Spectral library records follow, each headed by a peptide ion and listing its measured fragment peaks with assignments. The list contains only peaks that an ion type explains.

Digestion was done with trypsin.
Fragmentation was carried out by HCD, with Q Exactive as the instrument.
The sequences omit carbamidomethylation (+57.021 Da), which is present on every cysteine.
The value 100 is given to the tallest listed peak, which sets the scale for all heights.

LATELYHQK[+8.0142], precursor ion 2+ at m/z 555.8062
{101.072, 11} <Q immonium>
{102.056, 21} <E immonium>
{110.072, 30} <H immonium>
{136.076, 100} <Y immonium>
{137.117, 54} <y1-H2O>
{145.097, 6} <internal AT-CO>
{155.082, 11} <internal AT-H2O>
{155.128, 19} <y1>
{157.134, 59} <a2>
{173.093, 5} <internal AT>
{185.128, 79} <b2>
{203.103, 11} <internal TE-CO>
{231.098, 16} <internal TE>
{249.160, 37} <internal LY-CO>
{265.176, 5} <y2-H2O>
{266.126, 6} <internal HQ>
{266.160, 16} <y2-NH3>
{268.164, 5} <b3-H2O>
{277.155, 4} <internal LY>
{301.130, 5} <internal YH>
{414.212, 5} <internal LYH>
{420.244, 19} <y3>
{463.743, 16} <y7++>
{490.255, 13} <y8-H2O++>
{499.260, 4} <y8++>
{583.306, 16} <y4>
{696.396, 23} <y5>
{825.425, 11} <y6>
{909.445, 16} <y7-NH3>
{926.481, 31} <y7>
{997.508, 16} <y8>
Estimated confidence: almost certain

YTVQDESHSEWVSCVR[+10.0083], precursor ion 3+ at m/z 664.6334
{101.072, 15} <Q immonium>
{102.055, 5} <E immonium>
{110.072, 25} <H immonium>
{136.076, 100} <Y immonium>
{159.092, 5} <W immonium>
{173.129, 37} <internal TV-CO>
{185.128, 14} <y1>
{201.123, 11} <internal TV>
{225.099, 11} <internal SH>
{228.134, 5} <internal VQ>
{237.124, 31} <a2>
{244.092, 6} <internal QD>
{247.108, 29} <b2-H2O>
{265.118, 16} <b2>
{354.139, 6} <internal ESH>
{531.260, 18} <y4>
{585.271, 5} <y9++>
{630.326, 12} <y5>
{750.818, 7} <y12++>
{805.844, 6} <y13-H2O++>
{806.342, 26} <y13-NH3++>
{814.857, 5} <y13++>
{816.400, 17} <y6>
{864.383, 11} <y14++>
{945.441, 13} <y7>
{1032.468, 17} <y8>
Estimated confidence: almost certain

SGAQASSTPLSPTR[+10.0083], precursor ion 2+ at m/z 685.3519
{101.071, 16} <Q immonium>
{145.062, 34} <b2>
{185.128, 14} <y1>
{200.103, 59} <internal AQ>
{216.098, 45} <b3>
{383.227, 42} <y3>
{415.196, 12} <b5>
{680.397, 100} <y6>
{868.475, 23} <y8>
{955.505, 77} <y9>
Estimated confidence: almost certain

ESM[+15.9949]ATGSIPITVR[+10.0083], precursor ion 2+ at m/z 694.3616
{102.056, 12} <a1>
{173.130, 49} <internal SI-CO>
{183.149, 25} <internal IP-CO>
{185.128, 53} <y1>
{199.072, 7} <b2-H2O>
{201.124, 9} <internal SI>
{211.146, 9} <internal IP>
{346.108, 64} <b3-H2O>
{518.197, 10} <b5-H2O>
{595.381, 100} <y5>
{708.466, 10} <y6>
{795.498, 11} <y7>
{852.517, 77} <y8>
{953.579, 44} <y9>
Estimated confidence: almost certain

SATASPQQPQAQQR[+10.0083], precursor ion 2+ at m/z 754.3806
{101.072, 6} <Q immonium>
{131.082, 6} <a2>
{159.076, 8} <b2>
{185.128, 10} <y1>
{226.119, 24} <internal PQ>
{242.114, 20} <b3-H2O>
{260.124, 11} <b3>
{313.151, 8} <b4-H2O>
{354.178, 24} <internal PQQ>
{512.281, 8} <y4>
{537.274, 7} <y9-NH3++>
{545.783, 23} <y9++>
{737.396, 74} <y6>
{865.449, 26} <y7>
{993.509, 7} <y8>
{1090.563, 100} <y9>
Estimated confidence: almost certain